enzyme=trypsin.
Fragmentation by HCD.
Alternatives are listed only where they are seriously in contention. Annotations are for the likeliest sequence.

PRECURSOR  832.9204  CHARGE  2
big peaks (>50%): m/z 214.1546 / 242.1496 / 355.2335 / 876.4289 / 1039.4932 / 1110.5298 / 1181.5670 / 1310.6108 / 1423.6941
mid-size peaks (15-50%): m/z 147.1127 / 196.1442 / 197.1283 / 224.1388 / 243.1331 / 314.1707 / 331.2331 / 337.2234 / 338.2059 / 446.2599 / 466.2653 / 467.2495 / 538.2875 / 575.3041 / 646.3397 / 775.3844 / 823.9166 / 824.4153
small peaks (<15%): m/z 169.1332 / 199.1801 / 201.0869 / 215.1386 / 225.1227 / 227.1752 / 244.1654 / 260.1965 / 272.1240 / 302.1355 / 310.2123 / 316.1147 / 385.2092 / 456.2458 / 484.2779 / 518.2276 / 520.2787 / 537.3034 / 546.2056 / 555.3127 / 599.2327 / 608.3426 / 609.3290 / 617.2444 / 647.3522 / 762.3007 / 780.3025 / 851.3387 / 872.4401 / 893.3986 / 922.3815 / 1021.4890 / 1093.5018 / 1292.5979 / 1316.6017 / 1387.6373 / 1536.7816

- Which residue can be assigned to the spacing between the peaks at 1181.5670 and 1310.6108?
  It works out to 129.0438, which fits glutamate (E) (residue mass 129.0426).

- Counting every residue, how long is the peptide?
  15 residues in total.

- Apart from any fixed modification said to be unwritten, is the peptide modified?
  No, none to report.

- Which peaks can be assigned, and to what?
  147.1127: y1, 260.1965: y2, 331.2331: y3, 446.2599: y4, 575.3041: y5, 646.3397: y6, 775.3844: y7, 876.4289: y8, 1039.4932: y9, 1110.5298: y10, 1181.5670: y11, 1310.6108: y12, 1423.6941: y13, 1536.7816: y14, 242.1496: b2, 355.2335: b3, 484.2779: b4, 555.3127: b5, 1021.4890: y9-H2O, 1093.5018: y10-NH3, 1292.5979: y12-H2O, 224.1388: b2-H2O, 225.1227: b2-NH3, 337.2234: b3-H2O, 338.2059: b3-NH3, 466.2653: b4-H2O, 467.2495: b4-NH3, 537.3034: b5-H2O, 538.2875: b5-NH3, 608.3426: b6-H2O, 609.3290: b6-NH3, 1316.6017: b12-H2O, 1387.6373: b13-H2O, 214.1546: a2, 823.9166: precursor-H2O 2+, 824.4153: precursor-NH3 2+, 199.1801: int. LL-CO, 201.0869: int. EA, 215.1386: int. LE-CO, 227.1752: int. LL, 243.1331: int. LE, 272.1240: int. EAA, 302.1355: int. TEA, 314.1707: int. LEA, 316.1147: int. AED, 385.2092: int. LEAA

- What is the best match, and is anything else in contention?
  QLLEAAYTEAEDALK
Reliability: 0.99
Alternatives: none

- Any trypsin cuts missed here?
  None were missed.